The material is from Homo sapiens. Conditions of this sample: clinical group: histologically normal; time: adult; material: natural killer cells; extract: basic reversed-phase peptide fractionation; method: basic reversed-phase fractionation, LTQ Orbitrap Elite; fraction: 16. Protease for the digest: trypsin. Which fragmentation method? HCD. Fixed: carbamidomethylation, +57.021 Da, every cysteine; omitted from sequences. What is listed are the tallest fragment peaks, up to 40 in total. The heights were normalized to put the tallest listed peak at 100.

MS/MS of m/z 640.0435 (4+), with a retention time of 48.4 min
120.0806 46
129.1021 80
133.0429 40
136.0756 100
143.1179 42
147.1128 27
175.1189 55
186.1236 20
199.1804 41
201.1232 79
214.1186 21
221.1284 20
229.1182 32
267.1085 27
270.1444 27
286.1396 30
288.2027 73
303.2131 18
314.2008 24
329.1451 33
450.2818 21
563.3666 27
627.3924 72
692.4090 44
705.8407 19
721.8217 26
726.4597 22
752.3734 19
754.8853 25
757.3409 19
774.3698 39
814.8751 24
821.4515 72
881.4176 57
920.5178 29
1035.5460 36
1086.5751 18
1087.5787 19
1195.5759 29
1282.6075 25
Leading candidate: LIEHMQEYACSCDVEEIFRK [near certain]
Calculated monoisotopic mass: 2556.1447 Da; Precursor error: +0.1 ppm; Protein match: Caspase-1 (CASP1, P29466); Protein positions: 353-372; Taxon: Homo sapiens; Neutral mass: 2556.145 Da; Residues whose order the peaks leave open: L1-Q6
Marked peaks:
120.08,imm. F
129.10,y1-18
133.04,imm. C(cam)
136.08,imm. Y
147.11,y1
199.18,a2
201.12,VE-28 internal
229.12,VE internal
267.11,EH internal
303.21,y2
450.28,y3
563.37,y4
692.41,y5
721.82,y11(2+)
752.37,b6
757.34,y12(2+)
821.45,y6
881.42,b7
920.52,y7
1035.55,y8
1195.58,y9
1282.61,y10